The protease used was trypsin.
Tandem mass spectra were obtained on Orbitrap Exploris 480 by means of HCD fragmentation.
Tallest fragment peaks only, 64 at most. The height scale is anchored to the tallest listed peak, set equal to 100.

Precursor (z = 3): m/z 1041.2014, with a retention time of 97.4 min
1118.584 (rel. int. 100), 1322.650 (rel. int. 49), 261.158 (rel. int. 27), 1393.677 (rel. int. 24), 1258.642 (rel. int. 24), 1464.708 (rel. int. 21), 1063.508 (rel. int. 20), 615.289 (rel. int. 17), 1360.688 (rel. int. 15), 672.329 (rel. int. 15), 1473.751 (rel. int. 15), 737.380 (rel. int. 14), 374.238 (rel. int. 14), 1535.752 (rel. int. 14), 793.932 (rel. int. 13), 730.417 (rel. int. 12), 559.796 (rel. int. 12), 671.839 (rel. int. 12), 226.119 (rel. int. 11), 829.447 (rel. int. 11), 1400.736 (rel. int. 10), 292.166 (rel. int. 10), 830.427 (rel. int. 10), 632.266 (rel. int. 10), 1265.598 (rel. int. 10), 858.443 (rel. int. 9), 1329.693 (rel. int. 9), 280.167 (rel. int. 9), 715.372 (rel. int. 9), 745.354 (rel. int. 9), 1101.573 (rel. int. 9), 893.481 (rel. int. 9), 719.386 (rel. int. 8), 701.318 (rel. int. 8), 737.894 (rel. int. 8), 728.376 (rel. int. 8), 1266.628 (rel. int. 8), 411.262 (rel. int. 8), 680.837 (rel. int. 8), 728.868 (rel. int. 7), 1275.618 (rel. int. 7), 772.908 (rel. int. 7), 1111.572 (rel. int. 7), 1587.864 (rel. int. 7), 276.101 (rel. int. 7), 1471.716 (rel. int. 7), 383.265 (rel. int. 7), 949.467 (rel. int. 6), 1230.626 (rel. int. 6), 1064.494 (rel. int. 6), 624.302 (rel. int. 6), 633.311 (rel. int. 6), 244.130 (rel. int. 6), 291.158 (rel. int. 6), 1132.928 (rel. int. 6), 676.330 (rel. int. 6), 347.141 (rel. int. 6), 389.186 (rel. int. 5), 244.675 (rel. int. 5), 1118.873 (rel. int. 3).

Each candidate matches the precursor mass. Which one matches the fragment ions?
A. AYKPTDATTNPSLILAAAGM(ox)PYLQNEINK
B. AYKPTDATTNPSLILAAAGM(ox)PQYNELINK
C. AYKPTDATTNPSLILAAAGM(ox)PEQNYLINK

The answer is AYKPTDATTNPSLILAAAGM(ox)PQYNELINK, option B. Ion matches (b and y): 20 for A, 22 for B and 20 for C.

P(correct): 0.99
Fragment annotation:
  261.158 y2
  374.238 y3
  730.417 y6
  893.481 y7
  1118.584 y9
  559.796 y9++
  1265.598 y10
  633.311 y10++
  1322.650 y11
  1393.677 y12
  1464.708 y13
  1535.752 y14
  676.330 b6
  949.467 b9
  1063.508 b10
  624.302 b12++
  1360.688 b13
  680.837 b13++
  1473.751 b14
  737.380 b14++
  793.932 b15++
  829.447 b16++
  244.130 y2-NH3
  1101.573 y9-NH3
  1258.642 y11-CH4SO
  615.289 b12-H2O++
  671.839 b13-H2O++
  672.329 b13-NH3++
  728.376 b14-H2O++
  728.868 b14-NH3++
  226.119 internal PQ
  276.101 internal AGM(ox)
  292.166 internal YK
  347.141 internal AAGM(ox)
  411.262 internal PSLI
  632.266 internal PQYNE
  745.354 internal PQYNEL